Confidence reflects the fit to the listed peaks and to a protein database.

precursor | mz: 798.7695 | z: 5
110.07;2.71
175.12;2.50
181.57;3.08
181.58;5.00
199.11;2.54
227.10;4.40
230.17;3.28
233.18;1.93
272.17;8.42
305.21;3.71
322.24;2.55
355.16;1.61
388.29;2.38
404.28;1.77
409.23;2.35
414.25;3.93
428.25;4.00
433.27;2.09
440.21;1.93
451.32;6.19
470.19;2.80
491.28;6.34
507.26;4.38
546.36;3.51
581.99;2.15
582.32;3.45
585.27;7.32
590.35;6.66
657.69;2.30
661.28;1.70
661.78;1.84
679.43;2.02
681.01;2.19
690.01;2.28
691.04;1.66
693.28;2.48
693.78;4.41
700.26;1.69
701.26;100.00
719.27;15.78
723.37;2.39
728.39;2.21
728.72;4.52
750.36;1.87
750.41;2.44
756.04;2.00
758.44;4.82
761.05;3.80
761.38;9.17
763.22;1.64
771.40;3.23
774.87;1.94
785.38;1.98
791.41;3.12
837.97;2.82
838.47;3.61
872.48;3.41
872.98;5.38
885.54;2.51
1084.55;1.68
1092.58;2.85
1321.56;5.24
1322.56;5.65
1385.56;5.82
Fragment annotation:
Imm-H: 110.07
y_1: 175.12
y_2: 272.17
whole tag: 305.21
y_3: 409.23
b_2: 491.28
b_3: 590.35
y_11-CH4SO^2+: 661.28
y_11-CH4SO^2+ isotope: 661.78
y_11^2+: 693.28
b_5-H3PO4: 758.44
b_13-H3PO4^2+: 837.97
b_13-H3PO4^2+ isotope: 838.47
y_11-CH4SO: 1321.56
y_11-CH4SO isotope: 1322.56
y_11: 1385.56
Candidate: (tmtpro)-GEVVS(ph)PLANHRLDS(ph)PEVNIIPEQDEC(cam)M(ox)AHPR - highly likely, 90%
PTMs: a TMTpro tag on the N-terminus, phosphorylation on S5, phosphorylation on S14, carbamidomethylation on C26 and oxidation on M27
Mass error: -1.6 ppm
Bonds covered: 6 of 30
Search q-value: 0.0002
Protein match: NK-tumor recognition protein (Nktr, P30415)
Protein positions: 1135-1165
Protein's organism: Mus musculus

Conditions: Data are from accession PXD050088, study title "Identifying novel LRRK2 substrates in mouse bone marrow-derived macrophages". organism=Mus musculus. The sample: material: bone marrow-derived macrophages. The enzyme used for digestion was trypsin. Data were collected with HCD fragmentation on Orbitrap Eclipse.